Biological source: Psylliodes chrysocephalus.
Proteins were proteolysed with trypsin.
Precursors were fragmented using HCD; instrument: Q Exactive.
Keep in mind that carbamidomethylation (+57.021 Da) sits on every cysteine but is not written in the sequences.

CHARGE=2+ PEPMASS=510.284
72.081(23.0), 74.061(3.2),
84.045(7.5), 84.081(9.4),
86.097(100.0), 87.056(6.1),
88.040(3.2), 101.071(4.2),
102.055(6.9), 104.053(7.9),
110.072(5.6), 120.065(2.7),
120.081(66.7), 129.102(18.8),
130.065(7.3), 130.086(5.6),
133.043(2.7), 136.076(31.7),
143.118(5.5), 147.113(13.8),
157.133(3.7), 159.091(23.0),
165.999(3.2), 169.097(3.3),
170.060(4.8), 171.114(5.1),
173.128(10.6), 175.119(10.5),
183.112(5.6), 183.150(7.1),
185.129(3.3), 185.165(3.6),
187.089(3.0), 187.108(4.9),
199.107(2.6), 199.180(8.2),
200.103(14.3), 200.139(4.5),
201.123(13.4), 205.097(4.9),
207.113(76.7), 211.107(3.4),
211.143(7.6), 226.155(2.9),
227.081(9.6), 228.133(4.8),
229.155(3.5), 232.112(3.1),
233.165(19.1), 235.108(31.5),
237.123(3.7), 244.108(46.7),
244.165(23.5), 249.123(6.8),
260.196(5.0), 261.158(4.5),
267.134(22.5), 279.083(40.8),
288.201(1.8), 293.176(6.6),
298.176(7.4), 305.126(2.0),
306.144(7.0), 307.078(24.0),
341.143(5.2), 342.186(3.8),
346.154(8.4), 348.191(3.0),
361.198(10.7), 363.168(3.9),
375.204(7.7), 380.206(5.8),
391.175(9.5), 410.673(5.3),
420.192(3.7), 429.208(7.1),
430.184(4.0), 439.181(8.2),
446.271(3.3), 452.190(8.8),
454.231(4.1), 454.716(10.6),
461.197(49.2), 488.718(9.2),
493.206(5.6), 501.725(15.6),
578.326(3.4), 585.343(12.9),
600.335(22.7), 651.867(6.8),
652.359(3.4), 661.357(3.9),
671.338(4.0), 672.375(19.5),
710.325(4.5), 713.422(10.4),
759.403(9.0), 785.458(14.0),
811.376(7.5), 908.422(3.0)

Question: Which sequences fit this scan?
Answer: SFISPIMPK, firm, 99%

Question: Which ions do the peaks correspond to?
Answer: 84.081 (imm K-NH3) | 86.097 (imm L/I) | 104.053 (imm M) | 120.081 (imm F) | 129.102 (y1-H2O) | 130.086 (y1-NH3) | 147.113 (y1) | 207.113 (a2) | 226.155 (y2-H2O) | 235.108 (b2) | 244.165 (y2) | 293.176 (y5++) | 298.176 (int(ISP)) | 342.186 (int(PIM)) | 348.191 (b3) | 375.204 (y3) | 585.343 (y5) | 672.375 (y6) | 785.458 (y7)

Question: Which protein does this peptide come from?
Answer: UBR-type domain-containing protein (PSYICH_LOCUS7498, A0A9P0GEA6), residues 2146 to 2154.

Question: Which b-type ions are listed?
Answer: b2 and b3.

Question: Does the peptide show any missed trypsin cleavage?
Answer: No missed cleavages.

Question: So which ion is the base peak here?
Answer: Ion imm L/I is the peak at m/z 86.097: the immonium ion of leucine or isoleucine.